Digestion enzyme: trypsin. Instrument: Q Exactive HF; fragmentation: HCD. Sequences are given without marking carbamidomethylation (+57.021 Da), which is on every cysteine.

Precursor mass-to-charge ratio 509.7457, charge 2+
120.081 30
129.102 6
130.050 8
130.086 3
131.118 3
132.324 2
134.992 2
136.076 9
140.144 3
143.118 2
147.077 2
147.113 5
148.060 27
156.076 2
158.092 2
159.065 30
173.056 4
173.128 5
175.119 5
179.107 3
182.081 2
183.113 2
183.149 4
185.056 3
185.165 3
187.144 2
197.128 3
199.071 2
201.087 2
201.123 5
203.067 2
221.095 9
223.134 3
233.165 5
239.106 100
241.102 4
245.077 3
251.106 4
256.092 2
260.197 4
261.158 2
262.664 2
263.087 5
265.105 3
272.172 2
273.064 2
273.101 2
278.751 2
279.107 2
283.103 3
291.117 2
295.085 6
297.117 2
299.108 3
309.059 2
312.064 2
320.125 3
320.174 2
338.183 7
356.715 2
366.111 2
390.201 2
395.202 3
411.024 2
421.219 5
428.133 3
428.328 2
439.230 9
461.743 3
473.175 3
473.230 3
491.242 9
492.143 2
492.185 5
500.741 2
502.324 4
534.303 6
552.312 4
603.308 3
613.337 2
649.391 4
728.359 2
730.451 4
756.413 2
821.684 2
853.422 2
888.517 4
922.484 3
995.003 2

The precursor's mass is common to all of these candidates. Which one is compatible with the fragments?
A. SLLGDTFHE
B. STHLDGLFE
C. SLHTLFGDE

It's C: SLHTLFGDE. b and y ions matched to peaks: 2 for A, 2 for B and 6 for C.

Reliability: almost certain
Labelled peaks: y1 (148.06), y2 (263.09), b2 (201.12), b3 (338.18), b4 (439.23), b5 (552.31), y1-H2O (130.05), y2-H2O (245.08), b2-H2O (183.11), b3-H2O (320.17), b4-H2O (421.22), b5-H2O (534.30), b8-H2O (853.42), a2 (173.13), p-H2O²⁺ (500.74), int. FGD (320.13), immonium F (120.08)